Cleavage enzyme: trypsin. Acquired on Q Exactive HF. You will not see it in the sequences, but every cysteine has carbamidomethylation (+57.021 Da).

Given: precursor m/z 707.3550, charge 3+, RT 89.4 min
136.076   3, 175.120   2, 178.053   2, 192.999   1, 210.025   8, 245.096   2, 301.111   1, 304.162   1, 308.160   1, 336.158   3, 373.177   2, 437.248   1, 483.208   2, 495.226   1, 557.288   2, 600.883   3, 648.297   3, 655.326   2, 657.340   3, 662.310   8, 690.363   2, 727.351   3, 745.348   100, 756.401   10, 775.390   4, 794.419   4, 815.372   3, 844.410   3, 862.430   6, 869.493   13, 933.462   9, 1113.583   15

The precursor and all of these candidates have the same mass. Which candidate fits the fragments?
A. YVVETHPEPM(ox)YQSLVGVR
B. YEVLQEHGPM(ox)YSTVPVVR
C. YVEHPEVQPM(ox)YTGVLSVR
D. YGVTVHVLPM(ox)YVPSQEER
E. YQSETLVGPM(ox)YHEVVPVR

Candidate D: YGVTVHVLPM(ox)YVPSQEER. b and y ions matched to peaks: 1 for A, 1 for B, 1 for C, 11 for D and 2 for E.

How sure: very high, 99%
Peak annotations:
745.35	y(6)
1113.58	b(10)
869.49	b(8)
756.40	b(7)
844.41	y(7)
136.08	imm Y
727.35	y(6)-H2O
648.30	y(5)
657.34	b(6)
373.18	y(6)++
245.10	internal-PM(ox)
557.29	b(10)++
175.12	y(1)
304.16	y(2)
437.25	internal-VTVH